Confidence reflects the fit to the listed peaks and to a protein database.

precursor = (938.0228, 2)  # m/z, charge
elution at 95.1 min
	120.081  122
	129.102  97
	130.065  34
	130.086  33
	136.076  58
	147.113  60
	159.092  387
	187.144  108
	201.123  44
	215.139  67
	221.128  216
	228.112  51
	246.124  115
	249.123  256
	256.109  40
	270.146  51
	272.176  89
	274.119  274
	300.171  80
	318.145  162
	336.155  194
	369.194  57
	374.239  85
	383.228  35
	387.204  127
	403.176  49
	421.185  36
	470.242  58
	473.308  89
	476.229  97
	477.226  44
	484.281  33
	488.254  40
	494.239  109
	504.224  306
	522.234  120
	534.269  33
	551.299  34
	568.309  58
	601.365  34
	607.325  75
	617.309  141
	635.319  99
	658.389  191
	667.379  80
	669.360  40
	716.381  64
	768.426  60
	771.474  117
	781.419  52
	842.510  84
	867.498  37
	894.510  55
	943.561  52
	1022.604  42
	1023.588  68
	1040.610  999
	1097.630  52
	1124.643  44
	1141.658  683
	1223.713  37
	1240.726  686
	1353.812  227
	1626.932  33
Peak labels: 147.113 -> y1; 374.239 -> y3; 473.308 -> y4; 601.365 -> y5; 658.389 -> y6; 771.474 -> y7; 842.510 -> y8; 943.561 -> y9; 1040.610 -> y10; 1141.658 -> y11; 1240.726 -> y12; 1353.812 -> y13; 1626.932 -> y15; 249.123 -> b2; 336.155 -> b3; 522.234 -> b4; 635.319 -> b5; 129.102 -> y1-H2O; 130.086 -> y1-NH3; 1022.604 -> y10-H2O; 1023.588 -> y10-NH3; 318.145 -> b3-H2O; 504.224 -> b4-H2O; 617.309 -> b5-H2O; 716.381 -> b6-H2O; 221.128 -> a2; 494.239 -> a4; 607.325 -> a5; 201.123 -> VT internal; 246.124 -> SW-CO internal; 256.109 -> SW-H2O internal; 270.146 -> PTA internal; 272.176 -> WI-CO internal; 274.119 -> SW internal; 300.171 -> WI internal; 369.194 -> SWI-H2O internal; 383.228 -> PTAL internal; 387.204 -> SWI internal; 403.176 -> FSW-H2O internal; 421.185 -> FSW internal; 534.269 -> FSWI internal; 568.309 -> PTALGQ internal; 120.081 -> F immonium; 159.092 -> W immonium
Plausible peptides:
1. TFSWIVTPTALGQVNLK [0.99]
Chemical formula: C88H139N21O24
Calculated mass: 1874.0302 Da
Cleavages seen: 14 of 16
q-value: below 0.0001
Protein's organism: Dicentrarchus labrax
Order taken from the database: T1-F2, N15-L16

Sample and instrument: Organism of origin: Dicentrarchus labrax. Sample conditions: material: blood serum. The protease used was trypsin. Mass spectrometer used: Orbitrap Exploris 480.